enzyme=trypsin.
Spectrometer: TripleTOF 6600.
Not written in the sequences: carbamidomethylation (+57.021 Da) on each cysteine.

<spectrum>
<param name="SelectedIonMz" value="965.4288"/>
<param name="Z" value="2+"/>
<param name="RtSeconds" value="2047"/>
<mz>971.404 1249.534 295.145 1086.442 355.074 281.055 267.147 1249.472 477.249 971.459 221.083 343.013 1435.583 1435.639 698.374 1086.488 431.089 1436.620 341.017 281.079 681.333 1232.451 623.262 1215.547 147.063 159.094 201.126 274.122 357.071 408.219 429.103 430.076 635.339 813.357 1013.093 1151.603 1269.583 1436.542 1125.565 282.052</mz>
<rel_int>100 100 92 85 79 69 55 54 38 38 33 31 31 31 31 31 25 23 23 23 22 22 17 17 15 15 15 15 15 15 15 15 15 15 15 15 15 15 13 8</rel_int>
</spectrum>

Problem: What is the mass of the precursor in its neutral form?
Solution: Neutral mass: 1928.843 Da; formula: (m/z − 1.00728) × 2.

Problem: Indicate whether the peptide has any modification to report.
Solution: No, none.

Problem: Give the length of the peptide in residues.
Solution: 15 residues long.

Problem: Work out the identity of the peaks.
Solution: 813.36 -> y(6), 971.40 -> y(8) +GT, 1086.44 -> y(9) +D, 1249.53 -> y(10) +Y, 1435.58 -> y(11) +W, 295.15 -> b(2) +FF, 408.22 -> b(3) +I, 681.33 -> b(5) +SW, 1232.45 -> y(10)-NH3, 477.25 -> b(4)-H2O, 267.15 -> a(2), 201.13 -> internal IS, 159.09 -> imm(W)

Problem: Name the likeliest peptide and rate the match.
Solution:
- FFISWYDGTDYCTVR - confident

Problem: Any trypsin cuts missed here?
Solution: Missed cleavages: none.